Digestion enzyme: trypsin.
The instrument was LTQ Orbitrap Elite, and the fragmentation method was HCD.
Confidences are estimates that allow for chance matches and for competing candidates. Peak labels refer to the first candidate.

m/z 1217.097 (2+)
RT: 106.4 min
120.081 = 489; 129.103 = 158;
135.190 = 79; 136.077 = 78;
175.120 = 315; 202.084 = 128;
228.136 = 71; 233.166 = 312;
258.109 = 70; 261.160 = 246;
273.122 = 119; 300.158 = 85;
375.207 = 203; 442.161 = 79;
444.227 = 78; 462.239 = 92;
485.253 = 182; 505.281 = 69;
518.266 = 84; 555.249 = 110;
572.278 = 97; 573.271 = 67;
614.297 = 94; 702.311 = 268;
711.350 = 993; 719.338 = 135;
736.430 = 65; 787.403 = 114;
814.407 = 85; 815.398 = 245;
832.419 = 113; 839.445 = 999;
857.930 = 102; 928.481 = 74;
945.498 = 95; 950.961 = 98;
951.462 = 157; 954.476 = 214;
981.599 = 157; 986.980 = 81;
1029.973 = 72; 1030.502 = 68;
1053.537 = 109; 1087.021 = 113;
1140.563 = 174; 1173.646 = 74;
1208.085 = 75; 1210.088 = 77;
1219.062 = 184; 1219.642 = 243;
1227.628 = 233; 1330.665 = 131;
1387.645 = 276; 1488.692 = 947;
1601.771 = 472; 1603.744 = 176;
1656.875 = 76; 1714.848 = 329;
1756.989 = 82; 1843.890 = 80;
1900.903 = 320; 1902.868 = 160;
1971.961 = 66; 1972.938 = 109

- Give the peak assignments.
  120.081 = immonium F, 136.077 = immonium Y, 175.120 = y1, 202.084 = internal NS, 228.136 = internal LN, 233.166 = a2, 258.109 = internal AGE, 261.160 = b2, 273.122 = internal NSA, 300.158 = internal GEL, 375.207 = b3, 444.227 = b4-H2O, 462.239 = b4, 485.253 = y3, 518.266 = internal KPEY, 572.278 = b6-H2O, 573.271 = b6-NH3, 614.297 = y4, 702.311 = b7-NH3, 711.350 = y5, 719.338 = b7, 814.407 = b8-H2O, 815.398 = b8-NH3, 832.419 = b8, 839.445 = y6, 857.930 = y14(2+), 928.481 = b9-NH3, 945.498 = b9, 950.961 = y16(2+), 951.462 = y16(2+) M+1, 954.476 = y7, 1053.537 = y8, 1087.021 = y19(2+), 1140.563 = y9, 1208.085 = prec-H2O(2+), 1387.645 = y11, 1488.692 = y12, 1601.771 = y13, 1714.848 = y14, 1843.890 = y15, 1900.903 = y16, 1971.961 = y17

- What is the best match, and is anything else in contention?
  FLNSAGELITC[Carbamidomethyl]SSVDKPEYFR
How sure: high

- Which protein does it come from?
  D-arabinono-1,4-lactone oxidase (ALO1, O93852), residues 167 to 187.

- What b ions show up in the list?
  b2, b3, b4, b7, b8 and b9.

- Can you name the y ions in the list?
  y1, y3, y4, y5, y6, y7, y8, y9, y11, y12, y13, y14, y15, y16, y17 and y19.